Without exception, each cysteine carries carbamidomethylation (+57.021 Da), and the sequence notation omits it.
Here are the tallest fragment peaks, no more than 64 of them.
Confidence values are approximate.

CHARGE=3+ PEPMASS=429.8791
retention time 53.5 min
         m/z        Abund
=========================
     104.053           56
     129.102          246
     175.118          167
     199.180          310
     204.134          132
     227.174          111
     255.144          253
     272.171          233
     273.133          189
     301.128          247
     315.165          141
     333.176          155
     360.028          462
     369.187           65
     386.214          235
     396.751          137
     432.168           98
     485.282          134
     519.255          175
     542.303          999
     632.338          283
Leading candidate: NWMNSLGVNPR (firm, 99%)
Theoretical neutral mass: 1286.6190 Da
Share of listed intensity explained: 58%
Backbone bonds with an ion: 7 of 10
Source protein: Lymphocyte cytosolic protein 1 (LCP1, A0A3Q1LSN0)
Residues: 411-421
Measured neutral mass: 1286.615 Da
Peaks accounted for:
104.053  imm(M)
175.118  y1+
255.144  y2-NH3+
272.171  y2+
273.133  a2+
301.128  b2+
315.165  int NSL
369.187  y3-NH3+
386.214  y3+
432.168  b3+
485.282  y4+
542.303  y5+

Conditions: Sample source (organism): Bos taurus. Conditions of this sample: strain: TBL20 (BL20 infected with Theileria annulata Hissar); material: extracellular vesicles from culture supernatant; treatment: Theileria annulata infection; time: 12 hours conditioning; medium: RPMI with 20% EV-depleted fetal calf serum; extract: ultracentrifugation EV pellet, tryptic digest. Digestion: trypsin. Instrument | Q Exactive.